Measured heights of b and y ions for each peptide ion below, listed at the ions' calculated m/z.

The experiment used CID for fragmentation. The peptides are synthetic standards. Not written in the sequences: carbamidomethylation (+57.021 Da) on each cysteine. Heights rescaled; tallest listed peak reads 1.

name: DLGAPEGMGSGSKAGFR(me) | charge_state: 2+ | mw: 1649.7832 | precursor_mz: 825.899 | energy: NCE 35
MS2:
286.1397 [0.060] <b3>
357.1768 [0.040] <b4>
393.2245 [0.020] <y3>
454.2296 [0.010] <b5>
464.2616 [0.040] <y4>
506.2556 [0.010] <y10++>
534.7664 [0.090] <y11++>
583.2722 [0.020] <b6>
592.3566 [0.020] <y5>
599.2877 [0.010] <y12++>
629.7902 [0.030] <b14++>
640.2937 [0.020] <b7>
647.8141 [1.000] <y13++>
679.3886 [0.030] <y6>
683.3326 [0.110] <y14++>
711.8433 [0.230] <y15++>
731.8352 [0.020] <b16++>
736.4100 [0.160] <y7>
768.3854 [0.380] <y16++>
771.3342 [0.040] <b8>
880.4636 [0.190] <y9>
915.3876 [0.010] <b10>
1011.5040 [0.050] <y10>
1068.5255 [0.160] <y11>
1197.5681 [0.020] <y12>
1258.5732 [0.020] <b14>
1294.6208 [0.320] <y13>
1422.6794 [0.010] <y15>
1462.6631 [0.020] <b16>
//

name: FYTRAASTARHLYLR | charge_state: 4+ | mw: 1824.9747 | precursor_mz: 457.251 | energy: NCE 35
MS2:
282.6788 [0.130] <y4++>
284.6476 [0.020] <b4++>
311.1390 [0.030] <b2>
372.8806 [0.020] <y9+++>
464.7774 [0.010] <y7++>
505.9549 [1.000] <y13+++>
515.3013 [0.020] <y8++>
558.8173 [0.070] <y9++>
560.3094 [0.490] <y14+++>
631.8231 [0.010] <b11++>
//

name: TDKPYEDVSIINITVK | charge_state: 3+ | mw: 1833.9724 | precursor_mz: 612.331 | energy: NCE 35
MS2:
217.0819 [0.020] <b2>
246.1812 [0.030] <y2>
344.2236 [0.050] <y6++>
345.1768 [0.100] <b3>
347.2289 [0.060] <y3>
367.6714 [0.020] <b6++>
400.7657 [0.130] <y7++>
425.1849 [0.030] <b7++>
444.2816 [0.090] <y8++>
460.3130 [0.090] <y4>
474.7191 [0.180] <b8++>
493.8159 [0.030] <y9++>
518.2351 [0.360] <b9++>
551.3293 [0.080] <y10++>
574.3559 [0.580] <y5>
605.2930 [0.070] <b5>
631.3192 [0.090] <b11++>
687.4399 [1.000] <y6>
688.3406 [0.450] <b12++>
697.3823 [0.030] <y12++>
734.3356 [0.070] <b6>
744.8827 [0.070] <b13++>
745.9087 [0.030] <y13++>
795.4065 [0.110] <b14++>
800.5240 [0.350] <y7>
809.9562 [0.020] <y14++>
844.9407 [0.090] <b15++>
849.3625 [0.100] <b7>
867.4696 [0.020] <y15++>
887.5560 [0.230] <y8>
948.4309 [0.100] <b8>
1035.4629 [0.090] <b9>
1148.5470 [0.020] <b10>
//

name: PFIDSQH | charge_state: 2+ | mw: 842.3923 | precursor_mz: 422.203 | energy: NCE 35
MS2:
156.0768 [0.160] <y1>
245.1284 [0.500] <b2>
358.2125 [0.110] <b3>
371.1674 [0.170] <y3>
373.6770 [0.010] <y6++>
473.2395 [0.160] <b4>
486.1943 [0.300] <y4>
599.2784 [1.000] <y5>
688.3301 [0.060] <b6>
746.3468 [0.220] <y6>
//

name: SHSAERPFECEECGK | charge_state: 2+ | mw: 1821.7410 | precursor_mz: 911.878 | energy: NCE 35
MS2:
312.1302 [0.080] <b3>
364.1649 [0.430] <y3>
383.1674 [0.060] <b4>
456.7198 [0.020] <b8++>
493.2075 [0.230] <y4>
512.2100 [0.220] <b5>
521.2410 [0.020] <b9++>
529.6995 [0.040] <y8++>
601.2564 [0.050] <b10++>
622.2501 [0.150] <y5>
656.2764 [0.060] <y10++>
665.7776 [0.100] <b11++>
668.3110 [0.710] <b6>
720.7977 [0.010] <y11++>
730.2990 [0.260] <b12++>
756.3163 [0.120] <y12++>
765.3638 [0.210] <b7>
782.2808 [0.640] <y6>
799.8323 [1.000] <y13++>
810.3143 [0.380] <b13++>
838.8250 [0.500] <b14++>
868.3618 [0.310] <y14++>
1041.4749 [0.910] <b9>
1058.3917 [0.050] <y8>
1155.4446 [0.760] <y9>
1201.5055 [0.140] <b10>
1311.5457 [0.360] <y10>
1330.5481 [0.560] <b11>
1440.5883 [0.080] <y11>
1459.5907 [0.740] <b12>
1511.6254 [0.170] <y12>
1598.6573 [0.200] <y13>
1619.6213 [0.070] <b13>
1676.6428 [0.040] <b14>
//

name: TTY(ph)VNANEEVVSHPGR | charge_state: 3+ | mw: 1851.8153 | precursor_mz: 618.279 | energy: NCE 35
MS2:
203.1026 [0.030] <b2>
233.6297 [0.010] <y4++>
277.1457 [0.020] <y5++>
326.6799 [0.030] <y6++>
329.1932 [0.160] <y3>
376.2141 [0.040] <y7++>
440.7354 [0.020] <y8++>
446.1323 [0.090] <b3>
466.2521 [0.080] <y4>
505.2567 [0.030] <y9++>
545.2007 [0.080] <b4>
553.2841 [0.190] <y5>
562.2782 [0.100] <y10++>
597.7968 [0.890] <y11++>
652.3525 [0.160] <y6>
654.8182 [0.310] <y12++>
659.2437 [0.030] <b5>
704.3524 [0.310] <y13++>
730.2808 [0.030] <b6>
751.4210 [0.070] <y7>
762.8220 [0.030] <b13++>
825.8672 [1.000] <y14++>
844.3237 [0.020] <b7>
876.3911 [0.070] <y15++>
880.4636 [0.030] <y8>
973.3663 [0.020] <b8>
1009.5061 [0.010] <y9>
1102.4088 [0.050] <b9>
1201.4773 [0.020] <b10>
//

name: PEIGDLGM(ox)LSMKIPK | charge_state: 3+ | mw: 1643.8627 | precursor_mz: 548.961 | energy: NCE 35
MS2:
227.1026 [0.220] <b2>
244.1656 [0.180] <y2>
340.1867 [0.060] <b3>
352.2122 [0.030] <y6++>
357.2496 [0.050] <y3>
397.2082 [0.020] <b4>
408.7542 [0.050] <y7++>
482.2719 [0.030] <y8++>
485.3446 [0.040] <y4>
510.7827 [0.060] <y9++>
512.2351 [0.160] <b5>
567.3247 [0.280] <y10++>
616.3851 [0.070] <y5>
625.3192 [0.070] <b6>
653.3489 [0.330] <y12++>
682.3406 [0.080] <b7>
701.3594 [0.150] <b13++>
703.4171 [0.170] <y6>
709.8909 [1.000] <y13++>
749.8859 [0.020] <b14++>
774.4122 [0.260] <y14++>
816.5012 [0.070] <y7>
829.3760 [0.070] <b8>
942.4601 [0.020] <b9>
1020.5580 [0.010] <y9>
1160.5326 [0.030] <b11>
1288.6276 [0.020] <b12>
//

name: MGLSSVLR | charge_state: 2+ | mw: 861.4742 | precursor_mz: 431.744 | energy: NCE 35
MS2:
175.1190 [0.050] <y1>
189.0692 [0.260] <b2>
288.2030 [0.090] <y2>
302.1533 [0.400] <b3>
337.7134 [0.110] <y6++>
387.2714 [0.110] <y3>
389.1853 [0.130] <b4>
474.3035 [0.380] <y4>
476.2173 [0.030] <b5>
561.3355 [1.000] <y5>
575.2858 [0.020] <b6>
674.4196 [0.340] <y6>
688.3698 [0.030] <b7>
731.4410 [0.720] <y7>
//

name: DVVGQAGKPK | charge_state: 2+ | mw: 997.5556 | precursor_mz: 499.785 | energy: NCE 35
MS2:
215.1026 [0.350] <b2>
244.1656 [0.270] <y2>
314.1711 [0.120] <b3>
314.6925 [0.030] <y6++>
343.2032 [0.110] <y7++>
371.1925 [0.040] <b4>
372.2605 [0.070] <y3>
392.7374 [1.000] <y8++>
429.2820 [0.200] <y4>
442.2716 [0.240] <y9++>
570.2882 [0.100] <b6>
627.3097 [0.050] <b7>
628.3777 [0.120] <y6>
685.3992 [0.800] <y7>
755.4046 [0.070] <b8>
784.4676 [0.390] <y8>
852.4574 [0.010] <b9>
//

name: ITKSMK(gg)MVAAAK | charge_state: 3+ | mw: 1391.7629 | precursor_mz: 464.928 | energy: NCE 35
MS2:
147.1128 [0.010] <y1>
215.1390 [0.060] <b2>
218.1499 [0.010] <y2>
230.1499 [0.020] <y5++>
289.1870 [0.020] <y3>
343.2340 [0.010] <b3>
360.2242 [0.130] <y4>
402.2258 [0.090] <b6++>
416.7391 [0.080] <y7++>
430.2660 [0.060] <b4>
482.2593 [0.010] <y8++>
517.2803 [0.050] <b8++>
525.7754 [0.030] <y9++>
552.7988 [0.050] <b9++>
561.3065 [0.030] <b5>
588.3174 [0.030] <b10++>
590.3331 [0.790] <y6>
623.8359 [0.040] <b11++>
640.3467 [1.000] <y11++>
//

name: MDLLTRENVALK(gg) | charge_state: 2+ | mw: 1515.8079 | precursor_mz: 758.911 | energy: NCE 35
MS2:
247.0747 [0.020] <b2>
261.1557 [0.550] <y1>
360.1588 [0.060] <b3>
374.2398 [0.470] <y2>
430.2207 [0.010] <b7++>
445.2769 [0.420] <y3>
473.2428 [0.020] <b4>
487.2422 [0.010] <b8++>
522.7935 [0.010] <y8++>
536.7764 [0.020] <b9++>
544.3453 [0.090] <y4>
572.2950 [0.030] <b10++>
574.2905 [0.020] <b5>
579.3355 [0.050] <y9++>
628.8370 [0.040] <b11++>
635.8775 [0.170] <y10++>
658.3882 [0.070] <y5>
693.3910 [0.060] <y11++>
730.3916 [0.170] <b6>
787.4308 [0.040] <y6>
859.4342 [0.100] <b7>
943.5320 [0.070] <y7>
973.4772 [0.130] <b8>
1044.5796 [0.190] <y8>
1072.5455 [0.800] <b9>
1143.5826 [0.630] <b10>
1157.6637 [0.050] <y9>
1256.6667 [1.000] <b11>
//

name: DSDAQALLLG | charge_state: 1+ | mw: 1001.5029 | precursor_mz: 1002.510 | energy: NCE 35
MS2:
588.2260 [0.020] <b6>
701.3101 [0.080] <b7>
814.3941 [0.370] <b8>
927.4782 [1.000] <b9>
//

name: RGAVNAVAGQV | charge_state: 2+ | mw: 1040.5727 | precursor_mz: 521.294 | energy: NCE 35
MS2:
246.1448 [0.030] <y2>
285.1670 [0.010] <b3>
303.1663 [0.060] <y3>
334.6956 [0.020] <b7++>
370.2141 [0.090] <b8++>
374.2034 [0.120] <y4>
384.2354 [0.010] <b4>
398.7249 [0.080] <b9++>
462.7541 [1.000] <b10++>
473.2718 [0.140] <y5>
498.2783 [0.250] <b5>
569.3154 [0.060] <b6>
658.3519 [0.030] <y7>
668.3839 [0.400] <b7>
739.4210 [0.220] <b8>
757.4203 [0.010] <y8>
796.4424 [0.070] <b9>
828.4574 [0.310] <y9>
885.4789 [0.040] <y10>
924.5010 [0.040] <b10>
//